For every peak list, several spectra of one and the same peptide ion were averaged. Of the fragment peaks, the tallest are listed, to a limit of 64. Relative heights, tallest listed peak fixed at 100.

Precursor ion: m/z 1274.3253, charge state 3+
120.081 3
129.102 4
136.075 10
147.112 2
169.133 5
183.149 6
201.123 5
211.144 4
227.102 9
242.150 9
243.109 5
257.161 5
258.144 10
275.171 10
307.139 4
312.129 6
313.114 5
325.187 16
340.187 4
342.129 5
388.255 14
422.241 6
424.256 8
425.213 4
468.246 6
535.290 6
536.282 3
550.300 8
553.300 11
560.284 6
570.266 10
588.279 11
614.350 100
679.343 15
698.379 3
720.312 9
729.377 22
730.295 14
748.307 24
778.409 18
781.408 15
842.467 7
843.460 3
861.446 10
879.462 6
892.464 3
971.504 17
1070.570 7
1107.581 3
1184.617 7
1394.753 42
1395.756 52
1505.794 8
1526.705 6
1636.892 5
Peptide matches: {"PVC(cam)PTVC(cam)PPGGIHQVTVNESLLAPLNVELDPEIQK": "85%"}
Theoretical neutral mass: 3819.9539 Da; Bonds covered: 10 of 34
Marked peaks:
129.102: y1-H2O
147.112: y1
169.133: a2
183.149: PL-CO internal
201.123: TV internal
211.144: PL internal
227.102: PE internal
242.150: IQ internal
257.161: y2-H2O
258.144: y2-NH3
275.171: y2
325.187: PLN internal
340.187: PEI internal
342.129: DPE internal
388.255: y3
422.241: PPGGI internal
424.256: PLNV internal
468.246: PEIQ internal
553.300: PLNVE internal
614.350: y5
729.377: y6
842.467: y7
843.460: y7 13C
971.504: y8
1070.570: y9
1184.617: y10
1394.753: y12
1395.756: y12 13C

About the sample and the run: The sample material stems from Homo sapiens. Tandem mass spectra were obtained by HCD.